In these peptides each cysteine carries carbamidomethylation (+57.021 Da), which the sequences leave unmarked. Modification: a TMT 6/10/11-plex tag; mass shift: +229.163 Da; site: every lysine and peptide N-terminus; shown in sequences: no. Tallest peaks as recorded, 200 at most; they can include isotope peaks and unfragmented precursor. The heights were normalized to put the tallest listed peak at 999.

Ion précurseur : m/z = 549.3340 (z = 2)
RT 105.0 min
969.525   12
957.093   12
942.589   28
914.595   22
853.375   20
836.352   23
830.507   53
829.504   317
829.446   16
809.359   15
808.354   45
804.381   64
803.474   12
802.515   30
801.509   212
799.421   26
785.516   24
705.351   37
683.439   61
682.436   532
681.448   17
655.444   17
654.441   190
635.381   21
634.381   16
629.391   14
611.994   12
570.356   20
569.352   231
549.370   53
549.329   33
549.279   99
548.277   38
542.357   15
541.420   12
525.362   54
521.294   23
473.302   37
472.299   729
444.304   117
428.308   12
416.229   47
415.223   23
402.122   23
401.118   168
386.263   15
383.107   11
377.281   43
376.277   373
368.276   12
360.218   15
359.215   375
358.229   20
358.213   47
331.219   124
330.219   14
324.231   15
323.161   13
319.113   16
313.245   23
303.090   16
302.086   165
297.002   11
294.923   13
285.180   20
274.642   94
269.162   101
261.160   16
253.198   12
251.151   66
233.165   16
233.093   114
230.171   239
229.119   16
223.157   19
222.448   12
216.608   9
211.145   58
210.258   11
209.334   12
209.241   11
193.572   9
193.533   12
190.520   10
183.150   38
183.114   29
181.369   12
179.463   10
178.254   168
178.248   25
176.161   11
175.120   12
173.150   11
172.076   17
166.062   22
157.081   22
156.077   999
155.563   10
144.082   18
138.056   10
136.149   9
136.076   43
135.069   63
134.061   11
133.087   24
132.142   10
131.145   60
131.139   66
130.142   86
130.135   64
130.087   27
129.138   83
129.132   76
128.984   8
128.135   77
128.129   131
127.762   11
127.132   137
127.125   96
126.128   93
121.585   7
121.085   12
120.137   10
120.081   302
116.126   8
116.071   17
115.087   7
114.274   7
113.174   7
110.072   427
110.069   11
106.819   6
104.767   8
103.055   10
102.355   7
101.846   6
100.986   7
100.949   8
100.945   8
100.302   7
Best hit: ELPIFLH (fairly high)
Modified residues: only the fixed ones
Formula: C51[13C]4H85N10[15N]O12
Precursor error: +4.6 ppm
Bond coverage: 6 of 6
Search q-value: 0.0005
Protein: Uroporphyrinogen-III decarboxylase-like protein (Dhaf_1138, B8FZX4)
Protein positions: 193-199
Explained peaks:
* 110.072 = imm(H)
* 120.081 = imm(F)
* 121.085 = imm(F) isotope
* 126.128 = reporter
* 127.125 = reporter
* 127.132 = reporter
* 128.129 = reporter
* 128.135 = reporter
* 129.132 = reporter
* 129.138 = reporter
* 130.135 = reporter
* 130.142 = reporter
* 131.139 = reporter
* 131.145 = reporter
* 132.142 = reporter isotope
* 156.077 = y1
* 157.081 = y1 isotope
* 183.150 = internal LP-CO
* 211.145 = internal LP
* 230.171 = whole tag
* 233.165 = internal IF-CO
* 251.151 = y2-H2O
* 261.160 = internal IF
* 269.162 = y2
* 324.231 = internal LPI
* 331.219 = a1
* 358.213 = internal PIF
* 359.215 = b1
* 360.218 = b1 isotope
* 416.229 = y3
* 444.304 = a2
* 472.299 = b2
* 473.302 = b2 isotope
* 569.352 = b3
* 570.356 = b3 isotope
* 654.441 = a4
* 655.444 = a4 isotope
* 682.436 = b4
* 683.439 = b4 isotope
* 801.509 = a5
* 802.515 = a5 isotope
* 829.504 = b5
* 830.507 = b5 isotope
* 914.595 = a6
* 942.589 = b6

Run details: Species: Desulfitobacterium hafniense DCB-2. Sample conditions: strain: DCB-2; material: cells; extract: OFF-Gel peptide fraction; fraction: 05. Protease used: trypsin. Recorded with HCD fragmentation (instrument: Orbitrap Fusion Lumos).